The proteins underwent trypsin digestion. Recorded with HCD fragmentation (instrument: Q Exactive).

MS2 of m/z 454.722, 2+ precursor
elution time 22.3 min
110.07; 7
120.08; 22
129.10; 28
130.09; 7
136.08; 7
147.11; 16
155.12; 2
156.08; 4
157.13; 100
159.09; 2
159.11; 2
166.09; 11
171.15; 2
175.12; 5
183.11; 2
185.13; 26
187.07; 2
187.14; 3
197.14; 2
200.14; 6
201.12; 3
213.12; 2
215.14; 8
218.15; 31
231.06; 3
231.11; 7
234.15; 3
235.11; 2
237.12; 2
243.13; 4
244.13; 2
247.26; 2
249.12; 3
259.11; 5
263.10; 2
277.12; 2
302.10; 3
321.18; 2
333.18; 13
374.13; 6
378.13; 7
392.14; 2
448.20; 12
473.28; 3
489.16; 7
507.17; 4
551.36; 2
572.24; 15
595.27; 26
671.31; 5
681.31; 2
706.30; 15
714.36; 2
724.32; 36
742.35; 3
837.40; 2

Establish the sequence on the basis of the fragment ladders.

With m/z 454.722 and charge 2+, the precursor has a neutral mass of 907.429 Da.

Series: y; read from: C-terminus; start: water plus a proton (19.018):
y1 147.11: +128.09 = K
y2 218.15: +71.04 = A
y3 333.18: +115.03 = D
y4 448.20: +115.02 = D
y5 595.27: +147.07 = F
y6 724.32: +129.05 = E
y7 837.40: +113.08 = L/I
Last y -> MH+ (whole peptide): 71.04 = A

We match the spectrum to ALEFDDAK, calculated mass 907.429 Da. Note that the steps do not separate L from I.

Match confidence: firm, 99%
Assigned peaks: F immonium 120.08, y1-H2O 129.10, y1-NH3 130.09, y1 147.11, a2 157.13, b2 185.13, internal DA 187.07, y2-H2O 200.14, y2-NH3 201.12, internal LE-CO 215.14, y2 218.15, internal DD 231.06, internal LE 243.13, internal EF-CO 249.12, internal EF-H2O 259.11, internal FD 263.10, internal EF 277.12, internal DDA 302.10, y3 333.18, internal EFD-H2O 374.13, internal FDD 378.13, internal EFD 392.14, y4 448.20, internal EFDD 507.17, y5 595.27, y6-H2O 706.30, y6 724.32, y7 837.40